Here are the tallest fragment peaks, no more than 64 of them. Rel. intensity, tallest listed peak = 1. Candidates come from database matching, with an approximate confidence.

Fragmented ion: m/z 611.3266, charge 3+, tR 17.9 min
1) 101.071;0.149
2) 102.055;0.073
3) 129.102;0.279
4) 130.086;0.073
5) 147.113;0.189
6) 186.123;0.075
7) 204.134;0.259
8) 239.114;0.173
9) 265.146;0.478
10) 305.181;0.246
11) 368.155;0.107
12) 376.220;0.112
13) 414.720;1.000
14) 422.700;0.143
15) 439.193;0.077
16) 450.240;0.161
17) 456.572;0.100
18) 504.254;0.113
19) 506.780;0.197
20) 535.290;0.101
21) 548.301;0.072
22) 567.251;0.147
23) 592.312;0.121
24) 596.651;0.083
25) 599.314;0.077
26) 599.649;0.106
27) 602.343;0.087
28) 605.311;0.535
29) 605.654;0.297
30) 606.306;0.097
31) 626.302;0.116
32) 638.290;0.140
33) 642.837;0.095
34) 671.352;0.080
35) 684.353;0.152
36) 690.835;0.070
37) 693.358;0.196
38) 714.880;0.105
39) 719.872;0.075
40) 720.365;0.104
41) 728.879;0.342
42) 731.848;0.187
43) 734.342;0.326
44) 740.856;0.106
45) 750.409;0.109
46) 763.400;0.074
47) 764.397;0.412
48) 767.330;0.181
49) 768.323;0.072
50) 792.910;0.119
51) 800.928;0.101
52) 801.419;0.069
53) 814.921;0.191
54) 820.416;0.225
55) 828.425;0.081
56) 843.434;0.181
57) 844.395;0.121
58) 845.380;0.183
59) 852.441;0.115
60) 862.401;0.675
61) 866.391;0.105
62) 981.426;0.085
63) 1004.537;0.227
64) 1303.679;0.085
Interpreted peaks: 414.720 b7^2; 265.146 b4^2; 764.397 b15^2; 728.879 b14^2; 605.654 p-17^3; 129.102 y1-18; 204.134 y2; 305.181 y3; 1004.537 y11; 820.416 y9; 506.780 b9^2; 693.358 b13^2; 814.921 b16^2; 147.113 y1; 843.434 b17^2; 450.240 b8^2; 684.353 b13-18^2; 592.312 b11^2; 376.220 y4; 720.365 b14-17^2; 535.290 b10^2; 642.837 b12^2; 1303.679 y14; 828.425 b7; 186.123 y2-18; 719.872 b14-18^2; 763.400 y8; 130.086 y1-17; 548.301 y6
Proposed peptides:
#1 RRTDALDALGNTTAATGK	0.99
Modifications: none
Mass error: +1.7 ppm
Backbone bonds with an ion: 12 of 17
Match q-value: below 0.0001
Protein match: Putative K(+)-stimulated pyrophosphate-energized sodium pump (hppA, B2ULG2)
Taxon: Akkermansia muciniphila
Precursor neutral mass: 1830.958 Da
Stretches of unproven order: R1-D4, A5-D7
Probably mixed in: THEAQAEVDKAAQTVQETNNTR [z=4] - 239.114 b2; 368.155 b3; 439.193 b4; 504.254 y4; 567.251 b5; 638.290 b6; 734.342 y6; 767.330 b7; 862.401 y7; 981.426 b9

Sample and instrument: In terms of species, the sample is from Akkermansia muciniphila ATCC BAA-835. Experimental condition: strain: MucT (ATCC BAA-835); material: cells; medium: basal medium; treatment: vehicle control; time: 12 h. Digestion was done with trypsin. Data were collected with HCD fragmentation on Orbitrap Exploris 480.